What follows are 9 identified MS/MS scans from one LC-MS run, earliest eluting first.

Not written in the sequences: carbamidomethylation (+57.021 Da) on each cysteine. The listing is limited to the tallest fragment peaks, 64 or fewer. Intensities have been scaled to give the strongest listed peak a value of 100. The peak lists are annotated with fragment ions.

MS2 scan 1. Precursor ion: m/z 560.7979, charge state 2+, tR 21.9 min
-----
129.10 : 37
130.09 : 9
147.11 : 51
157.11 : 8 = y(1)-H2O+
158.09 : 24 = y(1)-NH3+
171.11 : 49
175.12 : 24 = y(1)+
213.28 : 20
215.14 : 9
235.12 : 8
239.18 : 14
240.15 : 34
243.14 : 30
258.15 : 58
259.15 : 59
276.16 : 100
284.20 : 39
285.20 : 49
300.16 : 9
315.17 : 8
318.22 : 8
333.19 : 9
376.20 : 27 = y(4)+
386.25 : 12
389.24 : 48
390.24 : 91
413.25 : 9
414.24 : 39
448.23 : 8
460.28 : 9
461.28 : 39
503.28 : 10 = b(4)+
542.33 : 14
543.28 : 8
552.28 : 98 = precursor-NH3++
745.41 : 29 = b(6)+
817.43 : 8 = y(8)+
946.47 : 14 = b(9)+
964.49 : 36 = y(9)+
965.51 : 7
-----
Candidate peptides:
* RFQALESGGR (prob. 90%)
Backbone bonds with an ion: 5 of 9
Protein's organism: Brucella abortus
Measured neutral mass: 1119.581 Da

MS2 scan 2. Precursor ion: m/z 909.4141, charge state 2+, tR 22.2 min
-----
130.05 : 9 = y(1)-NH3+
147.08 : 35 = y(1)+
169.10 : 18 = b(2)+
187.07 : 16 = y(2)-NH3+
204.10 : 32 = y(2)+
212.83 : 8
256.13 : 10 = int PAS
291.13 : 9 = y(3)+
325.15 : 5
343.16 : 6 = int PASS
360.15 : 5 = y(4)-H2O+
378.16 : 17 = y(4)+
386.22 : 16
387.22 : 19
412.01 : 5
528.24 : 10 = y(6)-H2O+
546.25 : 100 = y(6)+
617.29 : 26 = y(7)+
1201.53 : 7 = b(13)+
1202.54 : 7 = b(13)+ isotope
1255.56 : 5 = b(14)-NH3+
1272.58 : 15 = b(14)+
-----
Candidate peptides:
* APVTGASDNTTGEAPASSGQ (prob. 90%)
Backbone bonds with an ion: 7 of 19
Protein's organism: Brucella abortus
Measured neutral mass: 1816.814 Da

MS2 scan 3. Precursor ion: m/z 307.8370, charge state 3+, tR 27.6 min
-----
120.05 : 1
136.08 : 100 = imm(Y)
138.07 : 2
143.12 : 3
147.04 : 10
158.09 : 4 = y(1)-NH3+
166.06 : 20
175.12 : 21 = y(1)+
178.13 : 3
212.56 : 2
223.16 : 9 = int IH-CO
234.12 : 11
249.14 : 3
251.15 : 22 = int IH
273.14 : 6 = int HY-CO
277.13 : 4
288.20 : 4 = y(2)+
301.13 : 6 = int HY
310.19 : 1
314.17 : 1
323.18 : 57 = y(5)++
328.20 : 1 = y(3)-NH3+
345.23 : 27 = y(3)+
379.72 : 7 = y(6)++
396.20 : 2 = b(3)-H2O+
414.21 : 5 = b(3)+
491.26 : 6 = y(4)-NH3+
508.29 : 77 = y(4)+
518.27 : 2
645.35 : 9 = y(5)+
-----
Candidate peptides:
* YIHYGIR (prob. 99%)
Backbone bonds with an ion: 6 of 6
Protein's organism: Brucella abortus
Measured neutral mass: 920.489 Da

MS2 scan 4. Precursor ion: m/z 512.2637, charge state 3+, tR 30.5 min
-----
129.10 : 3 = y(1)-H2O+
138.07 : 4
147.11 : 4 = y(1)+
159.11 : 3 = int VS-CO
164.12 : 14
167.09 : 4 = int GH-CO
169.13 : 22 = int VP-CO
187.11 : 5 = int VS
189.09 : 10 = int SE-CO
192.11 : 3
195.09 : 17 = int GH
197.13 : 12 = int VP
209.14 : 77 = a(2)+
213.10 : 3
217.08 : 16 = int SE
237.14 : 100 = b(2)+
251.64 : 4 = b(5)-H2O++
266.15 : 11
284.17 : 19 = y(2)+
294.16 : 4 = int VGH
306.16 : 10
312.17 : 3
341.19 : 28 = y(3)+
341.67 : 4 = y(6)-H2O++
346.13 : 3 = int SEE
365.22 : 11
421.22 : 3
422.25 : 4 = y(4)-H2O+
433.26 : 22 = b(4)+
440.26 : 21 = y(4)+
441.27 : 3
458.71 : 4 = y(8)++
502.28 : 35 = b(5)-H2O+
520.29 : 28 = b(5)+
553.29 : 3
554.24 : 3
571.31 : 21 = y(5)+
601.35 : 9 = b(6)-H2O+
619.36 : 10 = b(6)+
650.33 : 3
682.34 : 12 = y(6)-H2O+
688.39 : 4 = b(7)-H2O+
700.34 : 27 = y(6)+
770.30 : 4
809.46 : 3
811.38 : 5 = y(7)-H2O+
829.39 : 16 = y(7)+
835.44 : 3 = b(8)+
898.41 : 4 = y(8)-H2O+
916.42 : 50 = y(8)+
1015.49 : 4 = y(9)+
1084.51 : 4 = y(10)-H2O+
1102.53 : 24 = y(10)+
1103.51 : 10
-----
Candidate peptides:
* HVPVSVSEEMVGHK (prob. 99%)
Backbone bonds with an ion: 11 of 13
Protein's organism: Brucella abortus
Measured neutral mass: 1533.769 Da

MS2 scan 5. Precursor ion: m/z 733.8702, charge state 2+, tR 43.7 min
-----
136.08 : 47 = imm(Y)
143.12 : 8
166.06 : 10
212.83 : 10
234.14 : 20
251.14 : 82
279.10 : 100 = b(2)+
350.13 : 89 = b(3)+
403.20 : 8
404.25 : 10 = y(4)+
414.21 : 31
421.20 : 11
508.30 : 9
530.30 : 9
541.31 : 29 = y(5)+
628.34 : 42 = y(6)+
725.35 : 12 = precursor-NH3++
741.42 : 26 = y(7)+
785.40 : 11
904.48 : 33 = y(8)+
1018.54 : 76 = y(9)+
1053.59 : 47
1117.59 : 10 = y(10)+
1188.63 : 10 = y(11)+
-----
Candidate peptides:
* YDAVNYISHGISK (prob. 99%)
Backbone bonds with an ion: 8 of 12
Protein's organism: Brucella abortus
Measured neutral mass: 1465.726 Da

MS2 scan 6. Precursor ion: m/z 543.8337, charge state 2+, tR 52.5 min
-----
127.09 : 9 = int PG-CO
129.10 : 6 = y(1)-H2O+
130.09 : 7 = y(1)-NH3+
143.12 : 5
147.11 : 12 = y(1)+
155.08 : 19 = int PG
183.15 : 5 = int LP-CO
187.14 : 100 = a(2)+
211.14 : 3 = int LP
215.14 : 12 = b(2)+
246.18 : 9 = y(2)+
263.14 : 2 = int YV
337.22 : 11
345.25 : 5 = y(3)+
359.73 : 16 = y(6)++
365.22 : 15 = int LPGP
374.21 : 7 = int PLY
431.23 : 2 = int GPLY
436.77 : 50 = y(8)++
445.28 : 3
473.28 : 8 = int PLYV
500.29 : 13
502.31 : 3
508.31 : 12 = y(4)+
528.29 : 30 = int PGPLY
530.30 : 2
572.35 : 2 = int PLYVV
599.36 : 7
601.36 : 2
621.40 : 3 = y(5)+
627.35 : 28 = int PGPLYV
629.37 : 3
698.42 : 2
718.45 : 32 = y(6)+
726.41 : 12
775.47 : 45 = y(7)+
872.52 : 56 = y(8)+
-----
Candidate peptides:
* TLPGPLYVVK (prob. 99%)
Backbone bonds with an ion: 8 of 9
Protein's organism: Brucella abortus
Measured neutral mass: 1085.653 Da

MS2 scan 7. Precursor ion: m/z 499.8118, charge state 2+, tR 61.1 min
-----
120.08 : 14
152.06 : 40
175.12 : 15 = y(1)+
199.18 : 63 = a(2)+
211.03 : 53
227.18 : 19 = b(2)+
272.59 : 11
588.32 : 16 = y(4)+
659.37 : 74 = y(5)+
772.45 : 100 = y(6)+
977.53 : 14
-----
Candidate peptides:
* LLIAQWVR (prob. 99%)
Backbone bonds with an ion: 4 of 7
Protein's organism: Brucella abortus
Measured neutral mass: 997.609 Da

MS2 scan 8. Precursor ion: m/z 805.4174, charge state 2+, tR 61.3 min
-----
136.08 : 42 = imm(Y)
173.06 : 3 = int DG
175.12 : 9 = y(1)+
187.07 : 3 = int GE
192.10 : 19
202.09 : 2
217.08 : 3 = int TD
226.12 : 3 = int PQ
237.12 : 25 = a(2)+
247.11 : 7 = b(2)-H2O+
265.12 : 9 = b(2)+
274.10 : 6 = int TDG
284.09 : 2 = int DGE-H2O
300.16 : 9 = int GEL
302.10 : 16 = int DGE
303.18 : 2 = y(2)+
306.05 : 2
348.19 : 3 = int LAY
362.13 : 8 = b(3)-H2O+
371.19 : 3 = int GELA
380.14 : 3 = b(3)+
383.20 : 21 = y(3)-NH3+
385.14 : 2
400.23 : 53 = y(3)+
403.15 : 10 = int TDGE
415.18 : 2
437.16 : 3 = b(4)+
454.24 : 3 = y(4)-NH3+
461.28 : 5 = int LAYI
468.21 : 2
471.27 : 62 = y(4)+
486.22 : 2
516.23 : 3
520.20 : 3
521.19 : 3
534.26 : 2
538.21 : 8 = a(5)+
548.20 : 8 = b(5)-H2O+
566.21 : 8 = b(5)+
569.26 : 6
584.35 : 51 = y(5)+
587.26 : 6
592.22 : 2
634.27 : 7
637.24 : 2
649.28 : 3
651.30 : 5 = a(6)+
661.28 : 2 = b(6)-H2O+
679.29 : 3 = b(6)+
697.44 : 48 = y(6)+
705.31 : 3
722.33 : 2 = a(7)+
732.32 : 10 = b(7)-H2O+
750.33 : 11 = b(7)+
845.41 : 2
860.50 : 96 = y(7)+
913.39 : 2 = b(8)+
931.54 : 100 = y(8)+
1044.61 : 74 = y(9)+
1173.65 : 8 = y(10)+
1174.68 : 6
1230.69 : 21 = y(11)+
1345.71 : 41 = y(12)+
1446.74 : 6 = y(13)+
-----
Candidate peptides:
* YTDGELAYILAPQR (prob. 99%)
Backbone bonds with an ion: 13 of 13
Protein's organism: Brucella abortus
Measured neutral mass: 1608.820 Da

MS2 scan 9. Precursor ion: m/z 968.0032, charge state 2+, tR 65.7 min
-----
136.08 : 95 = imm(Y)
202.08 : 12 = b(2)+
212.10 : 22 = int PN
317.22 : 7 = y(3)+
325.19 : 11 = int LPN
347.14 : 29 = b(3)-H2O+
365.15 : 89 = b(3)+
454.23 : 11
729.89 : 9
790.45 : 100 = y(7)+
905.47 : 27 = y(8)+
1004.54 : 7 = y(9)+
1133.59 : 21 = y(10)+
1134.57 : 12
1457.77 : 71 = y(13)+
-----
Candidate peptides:
* NSYLPNIEVDPQTFAVK (prob. 99%)
Backbone bonds with an ion: 8 of 16
Protein's organism: Brucella abortus
Measured neutral mass: 1933.992 Da

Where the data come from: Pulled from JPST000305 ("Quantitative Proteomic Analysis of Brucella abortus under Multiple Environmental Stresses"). The sample is from Brucella abortus. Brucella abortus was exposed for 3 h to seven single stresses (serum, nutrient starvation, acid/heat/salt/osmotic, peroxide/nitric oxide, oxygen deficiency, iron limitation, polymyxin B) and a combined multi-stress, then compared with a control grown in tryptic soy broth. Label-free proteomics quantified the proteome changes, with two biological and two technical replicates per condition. The sample: strain: 104-M; material: cells. Protein cleavage by trypsin. MS instrument: Q Exactive.